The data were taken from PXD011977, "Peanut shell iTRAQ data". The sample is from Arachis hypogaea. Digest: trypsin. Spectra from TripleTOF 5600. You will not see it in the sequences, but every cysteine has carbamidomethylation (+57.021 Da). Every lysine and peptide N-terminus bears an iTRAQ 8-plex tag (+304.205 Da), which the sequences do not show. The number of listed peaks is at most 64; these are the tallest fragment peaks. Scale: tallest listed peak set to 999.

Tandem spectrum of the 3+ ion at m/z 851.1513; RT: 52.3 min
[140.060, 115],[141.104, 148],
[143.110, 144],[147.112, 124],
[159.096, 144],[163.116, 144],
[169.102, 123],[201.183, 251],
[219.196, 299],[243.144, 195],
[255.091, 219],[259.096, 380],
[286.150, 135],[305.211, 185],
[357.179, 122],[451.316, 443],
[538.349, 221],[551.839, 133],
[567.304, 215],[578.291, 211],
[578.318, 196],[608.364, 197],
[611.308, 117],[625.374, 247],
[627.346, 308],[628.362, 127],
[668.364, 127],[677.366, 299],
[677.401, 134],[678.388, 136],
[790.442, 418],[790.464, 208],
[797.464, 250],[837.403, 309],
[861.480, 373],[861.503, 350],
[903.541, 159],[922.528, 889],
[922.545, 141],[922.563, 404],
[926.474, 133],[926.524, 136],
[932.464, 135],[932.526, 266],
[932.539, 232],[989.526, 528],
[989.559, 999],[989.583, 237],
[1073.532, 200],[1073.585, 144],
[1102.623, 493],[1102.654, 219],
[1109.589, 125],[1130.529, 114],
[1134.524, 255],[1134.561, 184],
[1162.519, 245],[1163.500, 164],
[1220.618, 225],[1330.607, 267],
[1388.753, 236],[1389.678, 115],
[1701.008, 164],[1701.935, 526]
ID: SADVLAAGLLEVADPSLSSK - 0.99
Precursor error: -1.8 ppm; Matched intensity: 25%; Bonds covered: 11 of 19; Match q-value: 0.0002; From protein: DUF7906 domain-containing protein (Ahy_B01g055514, A0A445AWC6); Taxon: Arachis hypogaea; Measured neutral mass: 2550.432 Da
Peak annotations: whole tag = 305.211, y1 = 451.316, y2 = 538.349, b3 = 578.318, y3-NH3 = 608.364, y3 = 625.374, b4 = 677.366, b5 = 790.464, b6 = 861.503, y6 = 922.545, b7 = 932.539, b8 = 989.559, b9 = 1102.654